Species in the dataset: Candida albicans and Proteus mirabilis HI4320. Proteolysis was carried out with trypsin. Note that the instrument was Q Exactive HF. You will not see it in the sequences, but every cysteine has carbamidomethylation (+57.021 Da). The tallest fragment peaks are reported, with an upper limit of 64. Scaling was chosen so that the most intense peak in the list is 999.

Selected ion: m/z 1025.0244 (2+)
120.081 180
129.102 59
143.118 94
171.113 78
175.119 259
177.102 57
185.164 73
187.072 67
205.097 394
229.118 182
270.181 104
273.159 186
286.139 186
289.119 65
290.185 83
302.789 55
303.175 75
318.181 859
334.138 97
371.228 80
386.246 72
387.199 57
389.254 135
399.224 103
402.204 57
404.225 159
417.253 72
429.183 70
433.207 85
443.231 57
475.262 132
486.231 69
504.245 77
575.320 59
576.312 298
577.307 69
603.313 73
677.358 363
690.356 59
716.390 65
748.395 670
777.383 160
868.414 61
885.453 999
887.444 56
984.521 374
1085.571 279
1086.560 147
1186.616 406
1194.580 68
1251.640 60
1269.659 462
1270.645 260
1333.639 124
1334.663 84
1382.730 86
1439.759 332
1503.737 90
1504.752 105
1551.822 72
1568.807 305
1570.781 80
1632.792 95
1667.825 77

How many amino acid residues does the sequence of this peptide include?
The peptide is 19 residues long.

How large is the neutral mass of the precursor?
(m/z − 1.00728) × 2 = 2048.034 Da.

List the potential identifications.
FGIVEGLM(+15.99)TTVHATTATQR
Match confidence: 99%

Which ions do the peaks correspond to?
Imm-F 120.081
int. GI-CO 143.118
int. GI 171.113
y(1) 175.119
a(2) 177.102
int. EG 187.072
b(2) 205.097
int. VE 229.118
int. GIV 270.181
int. VEG 286.139
a(3) 290.185
y(2) 303.175
b(3) 318.181
y(3)-NH3 387.199
a(4) 389.254
int. GIVE 399.224
y(3) 404.225
b(4) 417.253
y(4) 475.262
a(6) 575.320
y(5) 576.312
b(6) 603.313
y(6) 677.358
y(7) 748.395
y(8) 885.453
y(9) 984.521
y(10) 1085.571
y(11) 1186.616
y(12)-CH4SO 1269.659
y(13)-CH4SO 1382.730
y(14)-CH4SO 1439.759
y(15)-CH4SO 1568.807
y(15) 1632.792

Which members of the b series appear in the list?
b2, b3, b4 and b6.

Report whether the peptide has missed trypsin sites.
No missed cleavages.